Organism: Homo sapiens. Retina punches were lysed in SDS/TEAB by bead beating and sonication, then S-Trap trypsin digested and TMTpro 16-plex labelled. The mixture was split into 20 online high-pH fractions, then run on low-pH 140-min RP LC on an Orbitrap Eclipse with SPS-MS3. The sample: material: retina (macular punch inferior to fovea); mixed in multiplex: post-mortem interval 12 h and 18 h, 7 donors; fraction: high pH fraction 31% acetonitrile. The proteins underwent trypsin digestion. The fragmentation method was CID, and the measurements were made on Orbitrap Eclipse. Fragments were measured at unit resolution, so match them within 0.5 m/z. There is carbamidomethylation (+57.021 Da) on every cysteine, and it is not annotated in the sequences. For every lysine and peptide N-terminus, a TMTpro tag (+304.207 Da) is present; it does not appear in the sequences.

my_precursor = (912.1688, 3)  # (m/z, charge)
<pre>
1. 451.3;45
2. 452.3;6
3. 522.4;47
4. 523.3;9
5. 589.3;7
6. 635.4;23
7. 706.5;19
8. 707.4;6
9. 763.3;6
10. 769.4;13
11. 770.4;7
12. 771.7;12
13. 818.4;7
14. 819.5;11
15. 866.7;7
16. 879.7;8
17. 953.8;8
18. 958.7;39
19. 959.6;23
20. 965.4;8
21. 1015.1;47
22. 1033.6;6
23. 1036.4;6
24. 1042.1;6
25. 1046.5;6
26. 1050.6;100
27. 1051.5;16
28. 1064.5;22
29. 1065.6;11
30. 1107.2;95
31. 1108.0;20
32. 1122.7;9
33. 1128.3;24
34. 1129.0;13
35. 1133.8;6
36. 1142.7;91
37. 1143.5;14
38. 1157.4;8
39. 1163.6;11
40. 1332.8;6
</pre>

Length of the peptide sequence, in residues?
The peptide is 21 residues long.

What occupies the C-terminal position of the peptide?
Lysine (K)

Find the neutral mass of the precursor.
It is 2733.485 Da, since (m/z − 1.00728) × 3 gives that value.

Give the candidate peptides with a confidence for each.
NAVTQFVSSM(ox)SASADVLALAK, probability 99%

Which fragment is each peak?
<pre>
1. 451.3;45 y1
2. 452.3;6 y1 iso1
3. 522.4;47 y2
4. 523.3;9 y2 iso1
5. 589.3;7 b3
6. 635.4;23 y3
7. 706.5;19 y4
8. 707.4;6 y4 iso1
9. 763.3;6 b12-H2O²⁺
10. 769.4;13 ?
11. 770.4;7 ?
12. 771.7;12 ?
13. 818.4;7 b5
14. 819.5;11 y5
15. 866.7;7 ?
16. 879.7;8 ?
17. 953.8;8 ?
18. 958.7;39 b16²⁺
19. 959.6;23 ?
20. 965.4;8 b6
21. 1015.1;47 b17²⁺
22. 1033.6;6 y7
23. 1036.4;6 ?
24. 1042.1;6 ?
25. 1046.5;6 b7-H2O
26. 1050.6;100 b18²⁺
27. 1051.5;16 ?
28. 1064.5;22 b7
29. 1065.6;11 b7 iso1
30. 1107.2;95 b19²⁺
31. 1108.0;20 ?
32. 1122.7;9 ?
33. 1128.3;24 ?
34. 1129.0;13 ?
35. 1133.8;6 ?
36. 1142.7;91 b20²⁺
37. 1143.5;14 ?
38. 1157.4;8 ?
39. 1163.6;11 ?
40. 1332.8;6 y11-NH3
</pre>

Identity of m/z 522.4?
The ion at m/z 522.4 is y2, corresponding to the last 2 residues (AK), charge 1+.

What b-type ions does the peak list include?
b3, b5, b6, b7, b16, b17, b18, b19 and b20.

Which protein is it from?
Putative cytochrome b-c1 complex subunit Rieske-like protein 1 (UQCRFS1P1, P0C7P4), residues 140 to 160 (other genes whose proteins hold it: 1).